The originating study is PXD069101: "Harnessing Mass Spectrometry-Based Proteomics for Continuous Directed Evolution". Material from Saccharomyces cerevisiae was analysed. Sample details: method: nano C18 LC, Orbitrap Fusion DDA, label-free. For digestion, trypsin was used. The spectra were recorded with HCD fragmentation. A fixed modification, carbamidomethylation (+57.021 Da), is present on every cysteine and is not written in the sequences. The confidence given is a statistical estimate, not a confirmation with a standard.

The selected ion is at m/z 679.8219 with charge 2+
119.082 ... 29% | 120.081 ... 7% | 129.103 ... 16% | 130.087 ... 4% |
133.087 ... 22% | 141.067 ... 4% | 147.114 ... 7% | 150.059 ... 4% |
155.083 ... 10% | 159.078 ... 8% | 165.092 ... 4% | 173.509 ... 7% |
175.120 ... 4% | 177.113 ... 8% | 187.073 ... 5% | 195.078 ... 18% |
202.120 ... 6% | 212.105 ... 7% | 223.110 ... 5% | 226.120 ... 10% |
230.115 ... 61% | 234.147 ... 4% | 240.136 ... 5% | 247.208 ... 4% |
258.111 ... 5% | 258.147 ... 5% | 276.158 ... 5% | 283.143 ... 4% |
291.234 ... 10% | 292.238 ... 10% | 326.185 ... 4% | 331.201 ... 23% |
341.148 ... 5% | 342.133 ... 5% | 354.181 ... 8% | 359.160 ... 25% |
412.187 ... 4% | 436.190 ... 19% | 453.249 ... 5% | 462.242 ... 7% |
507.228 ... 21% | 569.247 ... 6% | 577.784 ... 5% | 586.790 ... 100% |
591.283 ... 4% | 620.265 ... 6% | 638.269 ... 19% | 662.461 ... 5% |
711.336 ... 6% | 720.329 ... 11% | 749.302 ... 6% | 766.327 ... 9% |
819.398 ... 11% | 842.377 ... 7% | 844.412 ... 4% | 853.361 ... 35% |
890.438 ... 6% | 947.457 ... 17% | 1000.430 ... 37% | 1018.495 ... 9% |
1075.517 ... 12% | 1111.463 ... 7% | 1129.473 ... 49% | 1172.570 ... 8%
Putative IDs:
1. GEPGAGAVEEMPSK [99%]
Modified residues: none; Formula: C56H91N15O22S; Error: +8.0 ppm; Explained intensity: 37%; Backbone bonds with an ion: 12 of 13; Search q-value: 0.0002; Source protein: Protein HGH1 (HGH1, P48362); Residues whose order the peaks leave open: G1-E2
Peak identities: 586.790: y12 2+, 331.201: y3, 947.457: y9, 129.103: y1-H2O, 1075.517: y11, 819.398: y7, 720.329: y6, 226.120: int PGA, 1018.495: y10, 354.181: int PGAGA, 1172.570: y12, 159.078: a2, 462.242: y4, 147.114: y1, 890.438: y8, 453.249: int PGAGAV, 187.073: b2, 341.148: b4, 577.784: y12-H2O 2+, 130.087: y1-NH3, 234.147: y2, 283.143: int PGAG, 412.187: b5, 591.283: y5